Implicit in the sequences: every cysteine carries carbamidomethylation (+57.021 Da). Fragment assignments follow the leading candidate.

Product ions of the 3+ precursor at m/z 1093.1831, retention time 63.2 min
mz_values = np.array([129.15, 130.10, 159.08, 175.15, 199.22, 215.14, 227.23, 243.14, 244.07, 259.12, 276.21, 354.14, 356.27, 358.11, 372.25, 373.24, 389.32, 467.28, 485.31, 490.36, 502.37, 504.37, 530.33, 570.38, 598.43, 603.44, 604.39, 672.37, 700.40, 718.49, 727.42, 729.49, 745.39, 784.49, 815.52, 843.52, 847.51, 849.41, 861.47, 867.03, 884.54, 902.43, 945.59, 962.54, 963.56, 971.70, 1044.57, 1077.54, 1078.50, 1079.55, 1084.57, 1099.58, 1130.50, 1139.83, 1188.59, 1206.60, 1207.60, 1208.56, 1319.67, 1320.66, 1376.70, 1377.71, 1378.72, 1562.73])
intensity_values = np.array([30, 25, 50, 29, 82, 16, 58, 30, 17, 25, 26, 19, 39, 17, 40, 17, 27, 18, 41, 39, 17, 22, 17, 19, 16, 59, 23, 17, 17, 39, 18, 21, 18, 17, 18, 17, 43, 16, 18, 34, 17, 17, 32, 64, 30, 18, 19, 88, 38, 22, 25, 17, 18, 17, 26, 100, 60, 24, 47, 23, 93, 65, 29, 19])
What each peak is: imm(W) at 159.08 | y1 at 175.15 | a2 at 199.22 | b2 at 227.23 | b4^2 at 243.14 | y2-17 at 259.12 | y2 at 276.21 | b3 at 356.27 | y3-17 at 372.25 | y3 at 389.32 | b4-18 at 467.28 | b4 at 485.31 | y4 at 490.36 | a5 at 570.38 | b5 at 598.43 | y5 at 603.44 | y5 M+1 at 604.39 | y6-18 at 700.40 | y6 at 718.49 | b6 at 727.42 | a8 at 843.52 | y7 at 847.51 | b17-18^2 at 849.41 | y8 at 962.54 | y8 M+1 at 963.56 | y9 at 1077.54 | y9 M+1 at 1078.50 | y10-18 at 1188.59 | y10 at 1206.60 | y10 M+1 at 1207.60 | y11 at 1319.67 | y11 M+1 at 1320.66 | y12 at 1376.70 | y12 M+1 at 1377.71 | y13 at 1562.73
Shortlist:
#1 LLEELESGQKGGDGNTSWGLEDDEDLTLTR	0.99
Modified residues: none
Share of listed intensity explained: 71%
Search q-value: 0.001

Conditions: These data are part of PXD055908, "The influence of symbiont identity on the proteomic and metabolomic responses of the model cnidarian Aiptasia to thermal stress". The biological material was derived from Exaiptasia diaphana. Sample details: material: host tissue fraction (symbionts removed). Digested with trypsin. Instrument used: Orbitrap Fusion Lumos. Fragmentation used: HCD. Fragment tolerance: 0.5 m/z.